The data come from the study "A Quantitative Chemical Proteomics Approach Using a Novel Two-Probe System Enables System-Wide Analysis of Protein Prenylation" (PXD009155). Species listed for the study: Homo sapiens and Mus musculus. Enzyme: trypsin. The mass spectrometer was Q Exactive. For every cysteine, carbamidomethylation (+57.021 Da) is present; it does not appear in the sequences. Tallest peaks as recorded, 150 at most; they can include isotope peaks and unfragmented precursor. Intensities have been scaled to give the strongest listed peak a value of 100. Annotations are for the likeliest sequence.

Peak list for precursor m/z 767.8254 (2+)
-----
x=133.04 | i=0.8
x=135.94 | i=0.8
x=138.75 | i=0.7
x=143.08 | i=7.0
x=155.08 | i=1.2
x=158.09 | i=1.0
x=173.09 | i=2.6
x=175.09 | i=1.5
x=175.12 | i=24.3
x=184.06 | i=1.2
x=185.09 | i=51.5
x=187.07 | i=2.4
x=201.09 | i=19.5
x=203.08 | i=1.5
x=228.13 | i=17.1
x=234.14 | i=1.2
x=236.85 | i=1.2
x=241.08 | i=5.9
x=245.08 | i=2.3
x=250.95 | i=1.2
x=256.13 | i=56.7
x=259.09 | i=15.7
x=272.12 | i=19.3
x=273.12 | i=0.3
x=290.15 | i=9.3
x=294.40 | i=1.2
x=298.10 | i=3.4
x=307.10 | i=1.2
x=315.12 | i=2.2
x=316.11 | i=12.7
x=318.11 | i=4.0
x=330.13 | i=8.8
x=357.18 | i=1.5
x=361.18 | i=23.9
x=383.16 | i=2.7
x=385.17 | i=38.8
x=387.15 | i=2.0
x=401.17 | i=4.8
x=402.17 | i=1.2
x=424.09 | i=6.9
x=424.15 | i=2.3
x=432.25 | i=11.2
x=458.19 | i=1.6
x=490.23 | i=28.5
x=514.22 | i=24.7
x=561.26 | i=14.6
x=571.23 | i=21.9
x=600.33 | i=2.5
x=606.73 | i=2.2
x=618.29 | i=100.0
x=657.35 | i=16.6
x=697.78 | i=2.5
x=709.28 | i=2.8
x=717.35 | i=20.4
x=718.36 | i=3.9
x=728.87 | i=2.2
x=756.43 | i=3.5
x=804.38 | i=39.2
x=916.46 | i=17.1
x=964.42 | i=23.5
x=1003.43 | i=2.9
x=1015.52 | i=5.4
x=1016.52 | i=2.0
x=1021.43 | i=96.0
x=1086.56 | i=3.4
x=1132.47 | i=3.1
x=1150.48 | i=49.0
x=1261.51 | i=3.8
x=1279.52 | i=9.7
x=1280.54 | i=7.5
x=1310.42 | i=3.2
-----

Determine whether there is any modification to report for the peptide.
Yes. Modification(s): acetylation on the N-terminus.

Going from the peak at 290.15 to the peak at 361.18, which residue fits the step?
Gap 71.03: alanine (A), residue mass 71.04.

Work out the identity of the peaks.
133.04 → imm C(cam)
143.08 → int. AA
158.09 → y1-NH3
173.09 → int. AE-CO
175.12 → y1
185.09 → b2
187.07 → int. EG
201.09 → int. AE
228.13 → a3
241.08 → int. EE-H2O
256.13 → b3
259.09 → int. EE
272.12 → int. AAE
273.12 → y2-NH3
290.15 → y2
298.10 → int. EEG-H2O
316.11 → int. EEG
330.13 → int. AEE
357.18 → a4
361.18 → y3
385.17 → b4
387.15 → int. AEEG
401.17 → int. AAEE
402.17 → int. AAEE iso1
490.23 → y4
514.22 → b5
561.26 → y5
571.23 → b6
618.29 → y6
717.35 → y7
804.38 → y8
964.42 → y9
1003.43 → y10-H2O
1021.43 → y10
1132.47 → y11-H2O
1150.48 → y11
1261.51 → y12-H2O
1279.52 → y12

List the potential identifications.
[Acetyl]-AAAEEGCSVGAEADR
Assignment confidence: 0.99
Looks chimeric with: MADEAVCVGPAPTSK (2+, m/z 766.86): b2 203.08, y2 234.14, b3 318.11, y4 432.25, y6 600.33, y8 756.43, y9 916.46, y10 1015.52, y11 1086.56